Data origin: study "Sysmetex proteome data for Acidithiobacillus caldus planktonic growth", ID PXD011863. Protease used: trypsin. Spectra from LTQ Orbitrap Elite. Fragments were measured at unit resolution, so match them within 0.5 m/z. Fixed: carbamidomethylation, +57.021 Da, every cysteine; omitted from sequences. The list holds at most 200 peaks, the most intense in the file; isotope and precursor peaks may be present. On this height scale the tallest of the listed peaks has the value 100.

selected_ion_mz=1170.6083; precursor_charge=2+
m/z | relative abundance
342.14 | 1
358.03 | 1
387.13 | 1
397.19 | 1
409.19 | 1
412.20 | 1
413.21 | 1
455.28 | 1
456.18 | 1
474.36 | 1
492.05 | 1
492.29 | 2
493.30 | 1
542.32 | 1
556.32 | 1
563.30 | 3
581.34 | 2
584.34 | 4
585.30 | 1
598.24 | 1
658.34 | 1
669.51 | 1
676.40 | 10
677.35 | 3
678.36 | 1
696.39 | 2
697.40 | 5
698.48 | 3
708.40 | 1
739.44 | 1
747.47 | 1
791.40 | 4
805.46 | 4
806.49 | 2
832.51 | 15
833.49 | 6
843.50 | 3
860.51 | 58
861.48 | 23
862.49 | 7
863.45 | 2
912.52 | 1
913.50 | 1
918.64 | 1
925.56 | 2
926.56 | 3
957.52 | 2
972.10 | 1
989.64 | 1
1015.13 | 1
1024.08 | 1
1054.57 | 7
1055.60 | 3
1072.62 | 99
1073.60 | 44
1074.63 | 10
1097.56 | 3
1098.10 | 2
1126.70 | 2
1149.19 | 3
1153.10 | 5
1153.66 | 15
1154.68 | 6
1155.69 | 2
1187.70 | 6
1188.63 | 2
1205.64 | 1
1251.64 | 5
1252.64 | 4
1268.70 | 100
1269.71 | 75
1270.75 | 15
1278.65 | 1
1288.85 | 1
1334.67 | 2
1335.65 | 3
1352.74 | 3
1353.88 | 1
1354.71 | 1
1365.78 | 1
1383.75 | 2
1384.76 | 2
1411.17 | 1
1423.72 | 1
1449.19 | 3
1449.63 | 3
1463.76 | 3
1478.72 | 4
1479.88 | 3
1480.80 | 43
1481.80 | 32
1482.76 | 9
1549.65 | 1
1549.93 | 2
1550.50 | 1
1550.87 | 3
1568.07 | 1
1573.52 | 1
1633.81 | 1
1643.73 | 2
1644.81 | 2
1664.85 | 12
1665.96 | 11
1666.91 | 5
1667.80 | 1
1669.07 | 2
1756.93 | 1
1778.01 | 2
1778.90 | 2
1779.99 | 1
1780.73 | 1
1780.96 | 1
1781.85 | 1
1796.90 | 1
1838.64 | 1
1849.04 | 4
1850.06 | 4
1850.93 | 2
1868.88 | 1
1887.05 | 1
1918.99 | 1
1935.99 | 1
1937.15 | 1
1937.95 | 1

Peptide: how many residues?
Peptide length = 21 residues.

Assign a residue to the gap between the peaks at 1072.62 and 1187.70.
Spacing 115.08 -> aspartate (D), residue mass 115.03.

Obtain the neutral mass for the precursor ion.
M = (m/z − 1.00728) × 2 = 2339.202 Da.

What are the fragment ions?
| m/z | ion |
|---|---|
| 563.30 | y5 |
| 584.34 | b5 |
| 585.30 | b5 iso1 |
| 676.40 | y6 |
| 677.35 | y6 iso1 |
| 697.40 | b6 |
| 698.48 | b6 iso1 |
| 791.40 | y7 |
| 832.51 | a7 |
| 843.50 | b7-NH3 |
| 860.51 | b7 |
| 861.48 | b7 iso1 |
| 862.49 | y8 |
| 863.45 | y8 iso1 |
| 1072.62 | y10 |
| 1073.60 | y10 iso1 |
| 1097.56 | b20(2+) |
| 1153.66 | b10 |
| 1154.68 | b10 iso1 |
| 1187.70 | y11 |
| 1188.63 | y11 iso1 |
| 1251.64 | b11-NH3 |
| 1252.64 | b11-NH3 iso1 |
| 1268.70 | b11 |
| 1269.71 | b11 iso1 |
| 1463.76 | y14-NH3 |
| 1478.72 | b13 |
| 1479.88 | b13 iso1 |
| 1480.80 | y14 |
| 1481.80 | y14 iso1 |
| 1549.93 | b14 |
| 1664.85 | b15 |
| 1665.96 | b15 iso1 |
| 1849.04 | b17 |
| 1850.06 | b17 iso1 |

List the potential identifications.
1) RQGLELYPPVDPLADLASEEK 99%